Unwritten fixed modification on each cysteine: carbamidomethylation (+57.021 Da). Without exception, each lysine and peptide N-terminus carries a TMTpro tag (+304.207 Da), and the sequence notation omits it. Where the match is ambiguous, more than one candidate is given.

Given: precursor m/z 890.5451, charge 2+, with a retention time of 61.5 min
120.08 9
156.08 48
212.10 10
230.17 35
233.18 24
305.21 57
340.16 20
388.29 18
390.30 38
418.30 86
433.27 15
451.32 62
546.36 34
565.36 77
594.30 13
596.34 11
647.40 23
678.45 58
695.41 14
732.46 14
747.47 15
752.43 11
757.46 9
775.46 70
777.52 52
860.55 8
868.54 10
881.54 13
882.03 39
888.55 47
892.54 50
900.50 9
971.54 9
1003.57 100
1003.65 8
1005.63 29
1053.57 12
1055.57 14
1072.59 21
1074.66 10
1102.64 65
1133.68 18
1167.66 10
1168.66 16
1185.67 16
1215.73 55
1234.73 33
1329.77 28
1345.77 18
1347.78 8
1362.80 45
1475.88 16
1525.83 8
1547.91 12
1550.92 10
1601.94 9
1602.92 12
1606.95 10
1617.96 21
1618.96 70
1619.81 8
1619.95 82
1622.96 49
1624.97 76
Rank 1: IQTQIDVINK, 99%
Modifications: only the fixed ones | Theoretical neutral mass: 1779.0751 Da | Precursor mass error: +0.3 ppm | Protein match: Calcium-transporting ATPase (Atp2b4, E9Q828) | Position in protein: 1101-1110 | Organism: Mus musculus
Labelled peaks: 305.21 = cleaved tag, 390.30 = a1, 418.30 = b1, 451.32 = y1, 546.36 = b2, 565.36 = y2, 647.40 = b3, 678.45 = y3, 747.47 = a4, 757.46 = b4-H2O, 775.46 = b4, 777.52 = y4, 860.55 = a5, 881.54 = parent-H2O^2+, 882.03 = parent-NH3^2+, 888.55 = b5, 892.54 = y5, 1003.57 = b6, 1005.63 = y6, 1074.66 = a7, 1102.64 = b7, 1133.68 = y7, 1215.73 = b8, 1234.73 = y8, 1329.77 = b9, 1345.77 = y9-NH3, 1362.80 = y9

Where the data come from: Biological source: Mus musculus. The protease used was trypsin. Spectra were acquired by HCD fragmentation.